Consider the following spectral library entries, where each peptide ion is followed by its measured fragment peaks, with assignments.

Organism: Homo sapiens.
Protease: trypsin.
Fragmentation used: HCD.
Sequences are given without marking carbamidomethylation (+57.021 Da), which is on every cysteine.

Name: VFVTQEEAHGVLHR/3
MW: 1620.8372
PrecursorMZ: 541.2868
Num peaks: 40
110.072 8 immonium H
120.081 76 immonium F
143.118 11
171.113 18
173.129 5
175.119 23 y1
199.181 9
219.149 100 a2
227.175 6
230.114 13 TQ internal
247.144 56 b2
284.197 23
312.178 13 y2
359.157 5 TQE internal
359.710 8 y6++
425.262 18 y3
515.267 5 y9-H2O++
524.266 8 y9++
556.310 20
579.294 12 y10-H2O++
579.789 28 y10-NH3++
581.353 46 y5
588.300 11 y10++
612.300 7
613.331 35
629.818 10 y11-H2O++
638.824 71 y11++
679.354 10 y12-H2O++
679.850 11 y12-NH3++
684.368 43
688.358 61 y12++
718.411 37 y6
761.892 17 y13++
789.448 27 y7
797.454 15
852.385 5
910.536 7
918.492 19 y8
1047.535 24 y9
1175.592 6 y10
P(correct): 99%

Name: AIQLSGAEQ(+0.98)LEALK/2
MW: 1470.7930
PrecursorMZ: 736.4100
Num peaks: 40
147.113 9 y1
157.133 38 a2
175.119 10
185.128 27 b2
201.123 9 LS internal
214.155 13 IQ-CO internal
242.150 17 IQ internal
288.204 15
313.187 65 b3
331.233 14 y3
399.235 10
460.276 11 y4
522.726 8
551.238 13
564.226 12
569.244 8
573.360 13 y5
578.241 30
618.273 8
620.768 18
626.271 19
626.770 31
627.795 12
635.266 59
635.785 35
651.350 8
656.813 14
657.309 15
702.403 14 y6
782.386 14
787.344 13
831.448 20 y7
900.427 9
902.479 13 y8
959.503 56 y9
1021.519 11
1046.537 100 y10
1159.620 52 y11
1270.659 12 y12-NH3
1287.674 12 y12
P(correct): 90%

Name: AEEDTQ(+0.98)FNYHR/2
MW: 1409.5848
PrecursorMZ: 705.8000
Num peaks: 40
130.087 6
158.118 100
173.092 22 a2
175.119 13 y1
184.133 21
186.112 13
188.127 36
200.128 20
201.087 23 b2
202.143 13
218.139 7
230.139 17
303.191 8
329.171 15
331.223 6
345.240 6
347.217 9
373.196 13
375.250 26
417.258 8
457.793 6
475.238 7 y3
475.804 8
551.781 39
569.785 8
576.345 6
589.280 7 y4
592.781 15
593.770 7
605.276 14
611.780 17
696.333 6
697.306 14
697.818 15
736.349 26 y5
865.390 17 y6
966.434 22 y7
1081.472 25 y8
1082.461 15
1210.509 16 y9
P(correct): 99%

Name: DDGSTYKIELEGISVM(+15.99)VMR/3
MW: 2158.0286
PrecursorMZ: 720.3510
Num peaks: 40
129.103 14
136.076 7 immonium Y
143.082 9
143.118 11
159.113 10
175.119 12 y1
185.056 13
203.066 12 a2
215.139 9 IE-CO internal
231.061 23 b2
243.134 13 IE internal
288.082 11 b3
306.160 13 y2
405.227 13 y3
471.291 7
488.264 17 y4-CH4SO
552.263 34 y4
587.333 15 y5-CH4SO
603.205 7
621.216 8 b6-H2O
639.228 8 b6
651.333 28 y5
670.378 8
674.366 65 y6-CH4SO
738.364 100 y6
767.314 8 b7
787.447 7 y7-CH4SO
844.474 30 y8-CH4SO
846.466 7
851.463 9
880.405 18 b8
908.468 40 y8
973.533 9
974.514 6
1009.445 33 b9
1037.514 18 y9
1122.539 11 b10
1150.600 7 y10
1251.581 7 b11
1308.599 23 b12
P(correct): 98%